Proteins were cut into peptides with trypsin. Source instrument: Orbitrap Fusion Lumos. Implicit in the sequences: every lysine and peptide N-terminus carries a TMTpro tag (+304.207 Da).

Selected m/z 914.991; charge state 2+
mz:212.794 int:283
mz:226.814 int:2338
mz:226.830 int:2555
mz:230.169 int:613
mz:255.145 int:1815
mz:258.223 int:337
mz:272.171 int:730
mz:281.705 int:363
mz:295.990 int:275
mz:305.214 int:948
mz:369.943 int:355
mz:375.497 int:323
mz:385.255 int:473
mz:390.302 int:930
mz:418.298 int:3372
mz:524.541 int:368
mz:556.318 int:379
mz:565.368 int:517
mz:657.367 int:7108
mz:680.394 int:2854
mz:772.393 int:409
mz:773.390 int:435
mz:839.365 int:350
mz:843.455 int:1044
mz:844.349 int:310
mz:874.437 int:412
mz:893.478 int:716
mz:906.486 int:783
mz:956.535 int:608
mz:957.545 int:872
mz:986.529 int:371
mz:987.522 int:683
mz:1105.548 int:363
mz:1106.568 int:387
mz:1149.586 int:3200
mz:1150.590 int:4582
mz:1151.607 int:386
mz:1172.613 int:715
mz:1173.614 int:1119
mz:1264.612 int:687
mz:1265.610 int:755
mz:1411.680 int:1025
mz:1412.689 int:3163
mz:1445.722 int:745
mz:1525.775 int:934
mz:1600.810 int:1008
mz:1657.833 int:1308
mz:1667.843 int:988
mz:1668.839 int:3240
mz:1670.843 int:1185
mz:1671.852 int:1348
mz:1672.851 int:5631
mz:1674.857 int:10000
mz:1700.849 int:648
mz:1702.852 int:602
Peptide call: LFDYLTDTGNLPR [almost certain, 99%]
Modified residues: only the fixed ones; Elemental formula: C77[13C]7H130N18[15N]2O25; Backbone bonds with an ion: 10 of 12; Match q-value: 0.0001; Neutral mass: 1827.967 Da
Peak identities: 255.145 y2-NH3 | 272.171 y2 | 305.214 cleaved tag | 385.255 y3 | 390.302 a1 | 418.298 b1 | 556.318 y5 | 565.368 b2 | 657.367 y6 | 680.394 b3 | 772.393 y7 | 843.455 b4 | 956.535 b5 | 986.529 y9 | 1149.586 y10 | 1172.613 b7 | 1264.612 y11 | 1265.610 y11 M+1 | 1411.680 y12